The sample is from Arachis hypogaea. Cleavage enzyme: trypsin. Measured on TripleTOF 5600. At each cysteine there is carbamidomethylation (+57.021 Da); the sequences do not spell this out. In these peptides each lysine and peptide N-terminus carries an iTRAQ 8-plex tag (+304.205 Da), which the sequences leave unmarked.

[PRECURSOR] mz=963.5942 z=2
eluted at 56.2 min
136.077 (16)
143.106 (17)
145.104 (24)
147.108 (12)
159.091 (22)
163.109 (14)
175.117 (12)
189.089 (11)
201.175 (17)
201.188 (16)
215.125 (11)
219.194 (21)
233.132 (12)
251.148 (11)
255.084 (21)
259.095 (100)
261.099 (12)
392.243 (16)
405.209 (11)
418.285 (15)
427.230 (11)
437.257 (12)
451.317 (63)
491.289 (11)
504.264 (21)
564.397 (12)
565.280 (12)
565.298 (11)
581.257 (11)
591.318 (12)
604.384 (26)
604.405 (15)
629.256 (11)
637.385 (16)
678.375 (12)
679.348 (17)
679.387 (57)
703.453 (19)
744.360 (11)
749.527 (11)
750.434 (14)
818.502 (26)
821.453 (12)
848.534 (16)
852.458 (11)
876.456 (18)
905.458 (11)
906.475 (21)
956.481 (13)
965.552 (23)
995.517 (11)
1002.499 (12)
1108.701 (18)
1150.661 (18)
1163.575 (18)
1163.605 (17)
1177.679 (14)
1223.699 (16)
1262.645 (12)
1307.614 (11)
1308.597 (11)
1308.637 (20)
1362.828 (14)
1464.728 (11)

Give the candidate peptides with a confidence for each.
SVLVDFLVGAGIK
Confidence in the match: very high, 99%

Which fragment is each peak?
392.243 b1
451.317 y1
564.397 y2
604.405 b3
703.453 b4
818.502 b5
848.534 y6
965.552 b6
1108.701 y8

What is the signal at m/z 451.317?
The annotation at m/z 451.317 is y1, which stands for the last residue (K), charge 1+.

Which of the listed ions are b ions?
b1, b3, b4, b5 and b6.

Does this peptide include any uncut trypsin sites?
The peptide contains none.